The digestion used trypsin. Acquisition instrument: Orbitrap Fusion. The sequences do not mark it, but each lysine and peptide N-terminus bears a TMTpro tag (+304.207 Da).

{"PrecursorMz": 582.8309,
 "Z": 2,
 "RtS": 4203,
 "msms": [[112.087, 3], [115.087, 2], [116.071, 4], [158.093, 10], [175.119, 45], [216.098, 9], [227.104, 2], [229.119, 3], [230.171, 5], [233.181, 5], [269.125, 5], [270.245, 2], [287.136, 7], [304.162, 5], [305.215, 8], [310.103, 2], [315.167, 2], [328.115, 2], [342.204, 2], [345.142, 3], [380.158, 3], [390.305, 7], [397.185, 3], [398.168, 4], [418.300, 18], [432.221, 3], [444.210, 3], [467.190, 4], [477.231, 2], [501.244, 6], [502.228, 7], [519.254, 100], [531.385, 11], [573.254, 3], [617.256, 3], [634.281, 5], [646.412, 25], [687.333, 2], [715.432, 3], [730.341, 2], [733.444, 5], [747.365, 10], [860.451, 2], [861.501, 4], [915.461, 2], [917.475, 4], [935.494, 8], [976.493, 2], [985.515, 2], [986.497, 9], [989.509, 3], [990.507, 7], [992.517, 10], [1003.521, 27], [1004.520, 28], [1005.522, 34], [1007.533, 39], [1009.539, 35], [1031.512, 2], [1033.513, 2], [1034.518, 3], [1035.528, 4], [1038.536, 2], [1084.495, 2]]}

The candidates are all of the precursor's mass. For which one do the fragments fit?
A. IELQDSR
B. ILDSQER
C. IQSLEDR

The peptide is ILDSQER (B). Matched b and y ions: 3 for A, 11 for B and 3 for C.

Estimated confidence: high
Peak annotations: 175.119 = y1 | 304.162 = y2 | 432.221 = y3 | 519.254 = y4 | 634.281 = y5 | 747.365 = y6 | 418.300 = b1 | 531.385 = b2 | 646.412 = b3 | 733.444 = b4 | 861.501 = b5 | 158.093 = y1-NH3 | 287.136 = y2-NH3 | 501.244 = y4-H2O | 502.228 = y4-NH3 | 617.256 = y5-NH3 | 730.341 = y6-NH3 | 715.432 = b4-H2O | 390.305 = a1 | 216.098 = internal SQ | 229.119 = internal LD | 345.142 = internal SQE | 444.210 = internal LDSQ | 112.087 = Imm-R-NH3 | 305.215 = whole tag